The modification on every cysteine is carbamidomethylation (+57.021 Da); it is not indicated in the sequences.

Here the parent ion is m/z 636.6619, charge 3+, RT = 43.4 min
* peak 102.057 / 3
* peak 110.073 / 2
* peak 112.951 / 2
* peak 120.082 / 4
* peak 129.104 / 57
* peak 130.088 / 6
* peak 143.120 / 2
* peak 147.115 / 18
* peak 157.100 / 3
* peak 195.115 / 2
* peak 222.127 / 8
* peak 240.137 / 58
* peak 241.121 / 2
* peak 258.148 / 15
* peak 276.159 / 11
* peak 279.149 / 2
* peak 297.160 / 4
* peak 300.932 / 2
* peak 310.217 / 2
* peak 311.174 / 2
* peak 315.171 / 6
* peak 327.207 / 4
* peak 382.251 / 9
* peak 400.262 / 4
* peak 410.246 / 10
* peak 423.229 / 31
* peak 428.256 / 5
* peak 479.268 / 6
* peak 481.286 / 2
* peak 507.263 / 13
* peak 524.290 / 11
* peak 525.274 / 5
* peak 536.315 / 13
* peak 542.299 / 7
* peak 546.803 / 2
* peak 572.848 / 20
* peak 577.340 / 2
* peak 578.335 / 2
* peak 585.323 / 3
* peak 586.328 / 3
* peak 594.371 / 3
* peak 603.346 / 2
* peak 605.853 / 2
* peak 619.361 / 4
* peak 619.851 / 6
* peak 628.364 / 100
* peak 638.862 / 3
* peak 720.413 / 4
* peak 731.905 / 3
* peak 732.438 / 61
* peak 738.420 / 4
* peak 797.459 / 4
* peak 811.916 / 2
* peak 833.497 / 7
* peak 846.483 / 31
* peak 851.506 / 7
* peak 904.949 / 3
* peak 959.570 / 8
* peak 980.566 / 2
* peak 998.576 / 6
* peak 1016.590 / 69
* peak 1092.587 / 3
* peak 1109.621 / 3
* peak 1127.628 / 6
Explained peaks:
147.115 y1 +K
797.459 y8
1092.587 y11 +SAH
546.803 y11^2
603.346 y12^2 +I
638.862 y13^2 +A
731.905 y14^2 +W
811.916 y15^2 +C
904.949 y17^2 +GE
157.100 b2 +VG
130.088 y1-17
129.104 a2
258.148 a3
102.057 Imm-E
110.073 Imm-H
Interpretation: VGECWAISAHPNGPSVVK (very strong, 99%)
Formula: C84H130N24O25S | Monoisotopic mass: 1906.9360 Da | Precursor error: +14.6 ppm | Share of listed intensity explained: 18% | Taxon: Carnobacterium maltaromaticum | Order not shown by the fragments: S8-H10, P11-V17
Further peaks fit a co-eluting peptide: EKGLNPVIFEK, 2+, precursor 637.37. Ions: y2 276.159, b3 315.171, y3 423.229, b4 428.256, y4 536.315, b5 542.299, y6 732.438, b7 738.420, y7 846.483, b8 851.506, y8 959.570, b9 998.576, y9 1016.590, b10 1127.628

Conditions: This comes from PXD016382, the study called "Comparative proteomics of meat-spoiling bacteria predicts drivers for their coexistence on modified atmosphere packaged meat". Sample details: material: bacterial cells; medium: meat simulation medium; time: exponential growth phase. For digestion, trypsin was used. The instrument was Q Exactive HF-X, and the fragmentation method was HCD.